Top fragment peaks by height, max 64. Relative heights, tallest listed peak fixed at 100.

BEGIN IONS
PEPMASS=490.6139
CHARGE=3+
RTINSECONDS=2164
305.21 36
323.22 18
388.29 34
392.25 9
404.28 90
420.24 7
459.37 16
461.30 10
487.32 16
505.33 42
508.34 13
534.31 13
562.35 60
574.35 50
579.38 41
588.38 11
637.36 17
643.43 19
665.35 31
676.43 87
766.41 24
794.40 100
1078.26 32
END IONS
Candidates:
1. [TMTpro]-VTC[Carbamidomethyl]EPQK[TMTpro] (prob. 0.95)
PTMs: a TMTpro tag on the N-terminus, carbamidomethylation on C3 and a TMTpro tag on K7
Molecular formula: C51[13C]14H110N12[15N]4O19S
Calculated mass: 1468.8205 Da
Explained intensity: 70%
Cleavages seen: 5 of 6
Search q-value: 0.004
Protein: Integrin alpha-6 (ITGA6, P23229)
Organism: Homo sapiens
Measured neutral mass: 1468.820 Da
Residues whose order the peaks leave open: Q6-K7
Annotation: {"305.21": "intact tag", "404.28": "b1+", "487.32": "b2-H2O+", "505.33": "b2+", "562.35": "y2-NH3+", "579.38": "y2+", "637.36": "a3+", "665.35": "b3+", "676.43": "y3+", "766.41": "a4+", "794.40": "b4+"}

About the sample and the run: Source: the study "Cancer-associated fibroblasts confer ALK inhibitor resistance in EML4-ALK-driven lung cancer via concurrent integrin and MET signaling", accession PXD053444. Sample source (organism): Homo sapiens. Experimental condition: run type: fraction series; extract: whole proteome (no phospho-enrichment); tmt channels: vehicle (DMSO) or ALK inhibitor (AL1), monoculture or coculture with fibroblasts, 4 replicates each; fraction: 13. Proteins were cut into peptides with trypsin. The peptides were measured on Q Exactive.